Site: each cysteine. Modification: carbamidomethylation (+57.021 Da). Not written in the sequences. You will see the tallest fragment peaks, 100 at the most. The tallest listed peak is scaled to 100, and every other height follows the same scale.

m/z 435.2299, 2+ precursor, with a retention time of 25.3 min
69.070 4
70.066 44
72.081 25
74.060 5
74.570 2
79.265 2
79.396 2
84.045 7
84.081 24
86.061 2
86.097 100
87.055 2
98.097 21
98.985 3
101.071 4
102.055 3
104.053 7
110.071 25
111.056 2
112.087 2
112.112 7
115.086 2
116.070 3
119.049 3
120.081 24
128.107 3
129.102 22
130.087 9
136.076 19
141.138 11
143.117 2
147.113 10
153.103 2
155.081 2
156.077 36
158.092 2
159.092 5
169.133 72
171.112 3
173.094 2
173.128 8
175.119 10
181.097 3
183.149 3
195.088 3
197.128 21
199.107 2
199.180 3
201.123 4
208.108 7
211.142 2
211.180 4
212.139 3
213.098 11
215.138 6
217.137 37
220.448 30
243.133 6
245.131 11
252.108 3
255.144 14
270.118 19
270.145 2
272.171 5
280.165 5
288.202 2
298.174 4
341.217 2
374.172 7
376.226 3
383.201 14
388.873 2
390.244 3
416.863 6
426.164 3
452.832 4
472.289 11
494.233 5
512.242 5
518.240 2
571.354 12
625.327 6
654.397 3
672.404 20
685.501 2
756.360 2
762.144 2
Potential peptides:
1) IMIEIGGH, 99%
Monoisotopic mass: 868.4477 Da | Mass error: -2.8 ppm | Share of listed intensity explained: 35% | Bonds covered: 7 of 7 | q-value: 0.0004 | Protein match: L-lactate dehydrogenase (PF3D7_1324900, Q76NM3) | Residues: 105-112 | Species: Plasmodium falciparum | Precursor neutral mass: 868.445 Da | Peptide ends: one end was not made by the enzyme | Order not shown by the fragments: none
Peaks accounted for: imm. E-H2O 84.045, imm. L/I 86.097, imm. E 102.055, imm. M 104.053, imm. H 110.071, y1 156.077, y2-H2O 195.088, y2 213.098, a2 217.137, b2 245.131, y3-H2O 252.108, y3 270.118, int(MIE) 374.172, y4 383.201, y5-H2O 494.233, y5 512.242, y6 625.327, y7 756.360

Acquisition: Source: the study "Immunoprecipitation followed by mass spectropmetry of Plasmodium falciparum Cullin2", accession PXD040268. The sample comes from Plasmodium falciparum 3D7. The sample: material: asexual blood-stage parasites (saponin-isolated); genotype: PfCullin-2-cDDHA knock-in (HA-tagged); treatment: bait PfCullin-2-HA; extract: anti-HA immunoprecipitate. The digestion used trypsin. Peptides were fragmented with HCD and the spectra were recorded on Q Exactive HF.